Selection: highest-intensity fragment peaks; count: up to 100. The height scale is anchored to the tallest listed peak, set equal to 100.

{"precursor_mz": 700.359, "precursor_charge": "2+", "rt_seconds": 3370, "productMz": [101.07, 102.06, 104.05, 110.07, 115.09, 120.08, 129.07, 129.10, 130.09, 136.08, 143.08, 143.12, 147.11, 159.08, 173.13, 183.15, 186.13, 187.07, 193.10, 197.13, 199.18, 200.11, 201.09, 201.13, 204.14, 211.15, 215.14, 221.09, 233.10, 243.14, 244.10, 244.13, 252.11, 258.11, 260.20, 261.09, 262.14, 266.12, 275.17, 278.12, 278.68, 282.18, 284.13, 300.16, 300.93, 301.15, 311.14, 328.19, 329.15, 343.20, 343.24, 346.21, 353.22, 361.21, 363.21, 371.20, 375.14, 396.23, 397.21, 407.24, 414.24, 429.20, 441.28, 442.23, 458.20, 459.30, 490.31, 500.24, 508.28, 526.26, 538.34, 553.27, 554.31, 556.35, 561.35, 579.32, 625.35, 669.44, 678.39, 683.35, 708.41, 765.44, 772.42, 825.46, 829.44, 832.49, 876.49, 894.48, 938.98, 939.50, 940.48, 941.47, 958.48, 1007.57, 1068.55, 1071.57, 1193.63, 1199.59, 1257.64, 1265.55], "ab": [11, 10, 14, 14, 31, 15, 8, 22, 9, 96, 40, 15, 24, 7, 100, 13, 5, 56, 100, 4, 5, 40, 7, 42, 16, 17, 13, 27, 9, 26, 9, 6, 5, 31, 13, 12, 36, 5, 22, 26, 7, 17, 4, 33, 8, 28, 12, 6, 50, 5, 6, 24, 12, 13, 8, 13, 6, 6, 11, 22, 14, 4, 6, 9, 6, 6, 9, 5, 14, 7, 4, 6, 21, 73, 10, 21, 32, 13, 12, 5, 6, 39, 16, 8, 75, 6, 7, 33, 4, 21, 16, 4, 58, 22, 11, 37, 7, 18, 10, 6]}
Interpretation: AAGELEGFAFM[+15.9949]LK
Match confidence: very high, 99%
Could also be: none close
Elemental formula: C64H98N14O19S
Calculated mass: 1398.6853 Da
Matched intensity: 42%
Bonds covered: 11 of 12
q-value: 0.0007
Fragment annotation:
mz,ion
102.06,imm E
104.05,imm M
115.09,a(2)
120.08,imm F
129.10,y(1)-H2O
130.09,y(1)-NH3
143.08,b(2)
147.11,y(1)
200.11,b(3)
258.11,internal AGE
260.20,y(2)
300.16,internal GEL
301.15,a(4)
311.14,b(4)-H2O
329.15,b(4)
343.24,y(3)-CH4SO
371.20,internal AGEL
407.24,y(3)
414.24,a(5)
429.20,internal GELE
442.23,b(5)
490.31,y(4)-CH4SO
553.27,b(6)-H2O
554.31,y(4)
625.35,y(5)
708.41,y(6)-CH4SO
765.44,y(7)-CH4SO
772.42,y(6)
829.44,y(7)
894.48,y(8)-CH4SO
940.48,y(8)-H2O
958.48,y(8)
1007.57,y(9)-CH4SO
1071.57,y(9)
1257.64,y(11)
Apparently also in the isolation window: GYGIMNHTFDQYLPLAAGK (3+), giving y(2) 204.14, b(2) 221.09, y(3) 275.17, b(3) 278.12, y(4) 346.21, y(5) 459.30, y(6) 556.35, y(7) 669.44

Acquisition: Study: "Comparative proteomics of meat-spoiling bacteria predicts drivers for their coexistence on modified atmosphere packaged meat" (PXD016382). Recorded for this sample: material: bacterial cells; medium: meat simulation medium; time: exponential growth phase. Enzyme used for proteolysis: trypsin. Instrument = Q Exactive HF-X; fragmentation = HCD.